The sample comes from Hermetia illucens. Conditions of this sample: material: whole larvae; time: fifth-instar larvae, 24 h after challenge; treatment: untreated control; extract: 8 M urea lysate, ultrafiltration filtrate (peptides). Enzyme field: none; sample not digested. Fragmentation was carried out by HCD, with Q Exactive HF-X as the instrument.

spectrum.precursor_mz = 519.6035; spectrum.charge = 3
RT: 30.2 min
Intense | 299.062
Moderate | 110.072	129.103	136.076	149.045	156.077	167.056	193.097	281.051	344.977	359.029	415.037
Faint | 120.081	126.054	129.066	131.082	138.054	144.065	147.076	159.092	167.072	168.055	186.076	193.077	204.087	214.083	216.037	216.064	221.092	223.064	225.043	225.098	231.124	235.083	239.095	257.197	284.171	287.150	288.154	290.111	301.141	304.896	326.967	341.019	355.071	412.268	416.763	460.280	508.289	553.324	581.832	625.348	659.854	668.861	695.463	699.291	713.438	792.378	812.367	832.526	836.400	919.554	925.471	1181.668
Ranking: {"GYSSGWSHGLIKKH": "confident"}
Modifications: none
Molecular formula: C71H105N21O19
Calculated monoisotopic mass: 1555.7896 Da
Explained intensity: 34%
Bond coverage: 10 of 13
Protein: Uncharacterized protein (HERILL_LOCUS8684, A0A7R8URU7)
Protein's organism: Hermetia illucens
Ions assigned:
110.072	H immonium
136.076	Y immonium
156.077	y1
159.092	W immonium
193.097	a2
221.092	b2
284.171	y2
290.111	b3-H2O
412.268	y3
416.763	y7 2+
460.280	y8 2+
553.324	y9 2+
581.832	y10 2+
625.348	y11 2+
659.854	y12-H2O 2+
668.861	y12 2+
695.463	y6
832.526	y7
919.554	y8